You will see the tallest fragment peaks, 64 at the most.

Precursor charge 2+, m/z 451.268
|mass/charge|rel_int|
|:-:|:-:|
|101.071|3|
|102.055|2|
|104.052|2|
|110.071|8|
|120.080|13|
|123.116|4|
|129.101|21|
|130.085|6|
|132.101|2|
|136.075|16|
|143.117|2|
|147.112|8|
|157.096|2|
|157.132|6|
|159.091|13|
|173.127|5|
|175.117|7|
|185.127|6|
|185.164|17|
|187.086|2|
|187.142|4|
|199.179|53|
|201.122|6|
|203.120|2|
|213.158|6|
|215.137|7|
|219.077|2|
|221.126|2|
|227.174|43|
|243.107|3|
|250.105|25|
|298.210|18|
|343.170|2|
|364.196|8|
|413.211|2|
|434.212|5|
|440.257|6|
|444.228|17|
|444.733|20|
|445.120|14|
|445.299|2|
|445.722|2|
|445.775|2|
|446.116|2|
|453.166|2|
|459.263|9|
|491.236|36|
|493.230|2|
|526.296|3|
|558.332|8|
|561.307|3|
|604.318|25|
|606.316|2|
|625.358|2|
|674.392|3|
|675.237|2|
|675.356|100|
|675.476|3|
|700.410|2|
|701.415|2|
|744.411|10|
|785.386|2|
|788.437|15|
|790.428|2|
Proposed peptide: ILALGVC[Carbamidomethyl]R - 0.99
Formula: C39H72N12O10S | Calculated monoisotopic mass: 900.5215 Da | Intensity explained: 53% | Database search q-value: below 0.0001 | Protein's organism: Homo sapiens
Assigned peaks: 129.101 int GV-CO, 157.096 int GV, 157.132 int LA-CO, 175.117 y1, 185.127 int LA, 199.179 a2, 227.174 b2, 298.210 b3, 434.212 y3, 491.236 y4, 604.318 y5, 675.356 y6, 788.437 y7

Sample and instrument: The sample derives from Homo sapiens. Recorded for this sample: material: tracheal aspirate; clinical group: intubated premature infant with lung injury. Protease: trypsin. Instrument and fragmentation method: Q Exactive, HCD.